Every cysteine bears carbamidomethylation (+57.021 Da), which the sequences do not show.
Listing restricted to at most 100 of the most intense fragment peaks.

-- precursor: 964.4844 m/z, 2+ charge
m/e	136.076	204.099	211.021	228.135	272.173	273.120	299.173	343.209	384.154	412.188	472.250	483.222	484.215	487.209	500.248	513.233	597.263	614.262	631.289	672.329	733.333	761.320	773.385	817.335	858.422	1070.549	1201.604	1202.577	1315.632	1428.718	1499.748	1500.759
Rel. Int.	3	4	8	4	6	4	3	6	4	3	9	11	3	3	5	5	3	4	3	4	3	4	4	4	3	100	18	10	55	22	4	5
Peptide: GAVSNAINMPSITAEEAPR 99%
PTMs: none
Monoisotopic mass: 1926.9469 Da
Error: +3.8 ppm
Explained intensity: 81%
Cleavages seen: 11 of 18
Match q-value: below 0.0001
Source protein: D-3-phosphoglycerate dehydrogenase (serA-1, Q57BJ5)
Residues: 308-326
Neutral mass: 1926.954 Da
Peak labels:
| m/z | ion |
|---|---|
| 228.135 | b_3 |
| 272.173 | y_2 |
| 273.120 | internal-SNA |
| 299.173 | internal-NAI |
| 343.209 | y_3 |
| 412.188 | b_5-NH3 |
| 472.250 | y_4 |
| 483.222 | b_6-NH3 |
| 500.248 | b_6 |
| 672.329 | y_6 |
| 773.385 | y_7 |
| 858.422 | b_9 |
| 1070.549 | y_10 |
| 1201.604 | y_11 |
| 1315.632 | y_12 |
| 1428.718 | y_13 |
| 1499.748 | y_14 |
| 1500.759 | y_14 isotope |

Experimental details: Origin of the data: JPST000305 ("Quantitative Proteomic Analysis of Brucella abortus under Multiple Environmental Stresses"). The origin of the sample is Brucella abortus. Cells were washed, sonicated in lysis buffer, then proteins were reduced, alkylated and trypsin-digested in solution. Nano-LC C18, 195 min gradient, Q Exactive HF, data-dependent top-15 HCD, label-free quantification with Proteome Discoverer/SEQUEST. Sample details: strain: 104-M; material: cells. The sample was digested using trypsin.